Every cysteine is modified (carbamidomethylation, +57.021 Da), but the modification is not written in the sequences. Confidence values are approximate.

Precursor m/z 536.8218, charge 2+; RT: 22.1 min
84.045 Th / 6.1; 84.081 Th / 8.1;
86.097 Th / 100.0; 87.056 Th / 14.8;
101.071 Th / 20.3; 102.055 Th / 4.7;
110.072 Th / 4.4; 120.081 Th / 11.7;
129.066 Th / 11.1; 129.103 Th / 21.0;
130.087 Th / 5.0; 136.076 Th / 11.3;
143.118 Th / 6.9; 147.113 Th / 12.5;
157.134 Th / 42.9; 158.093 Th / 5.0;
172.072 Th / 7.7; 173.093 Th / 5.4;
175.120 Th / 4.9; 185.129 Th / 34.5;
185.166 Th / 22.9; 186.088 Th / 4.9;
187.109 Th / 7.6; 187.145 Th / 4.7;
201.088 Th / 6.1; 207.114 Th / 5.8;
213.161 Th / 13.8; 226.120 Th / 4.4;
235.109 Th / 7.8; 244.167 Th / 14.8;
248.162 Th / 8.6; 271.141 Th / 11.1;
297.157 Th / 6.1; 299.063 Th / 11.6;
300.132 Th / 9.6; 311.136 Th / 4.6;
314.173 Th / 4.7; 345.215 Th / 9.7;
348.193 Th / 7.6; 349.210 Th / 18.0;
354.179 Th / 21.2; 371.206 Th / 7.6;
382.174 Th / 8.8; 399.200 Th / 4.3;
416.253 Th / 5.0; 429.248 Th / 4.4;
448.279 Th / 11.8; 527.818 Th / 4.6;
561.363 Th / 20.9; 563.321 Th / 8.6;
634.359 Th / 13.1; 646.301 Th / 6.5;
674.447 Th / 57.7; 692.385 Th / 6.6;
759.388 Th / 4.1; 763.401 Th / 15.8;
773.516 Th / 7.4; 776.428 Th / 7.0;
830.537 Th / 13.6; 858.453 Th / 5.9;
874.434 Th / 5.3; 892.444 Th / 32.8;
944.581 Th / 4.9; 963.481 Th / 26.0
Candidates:
1. GANGVILVTTK, tentative
2. AGNGVILVTTK, speculative
The evidence is split between these peptides.
Observed mass: 1071.629 Da
What each peak is, taking the likeliest candidate: imm K-NH3 at 84.081, imm L/I at 86.097, imm N at 87.056, a2+ at 101.071, b2+ at 129.066, y1-H2O+ at 129.103, y1-NH3+ at 130.087, y1+ at 147.113, y2+ at 248.162, internal-NGV at 271.141, b4+ at 300.132, y3+ at 349.210, a5+ at 371.206, b5-NH3+ at 382.174, b5+ at 399.200, y4+ at 448.279, parent-H2O++ at 527.818, y5+ at 561.363, y6+ at 674.447, y7+ at 773.516, y8+ at 830.537, y9+ at 944.581

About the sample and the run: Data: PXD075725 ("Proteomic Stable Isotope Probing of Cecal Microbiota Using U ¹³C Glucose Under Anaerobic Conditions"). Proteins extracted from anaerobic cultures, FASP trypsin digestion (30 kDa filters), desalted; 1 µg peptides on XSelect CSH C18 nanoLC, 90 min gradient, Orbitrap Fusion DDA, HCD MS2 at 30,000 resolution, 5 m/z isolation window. The sample: organism: mouse cecal microbiota; treatment: 100% U-13C glucose labelling; medium: deoxygenated M9 medium with 0.3 g/L sodium thioglycolate; setting: anaerobic incubation. The proteins had been digested by trypsin. MS2 spectra: HCD, acquired on Orbitrap Fusion Lumos.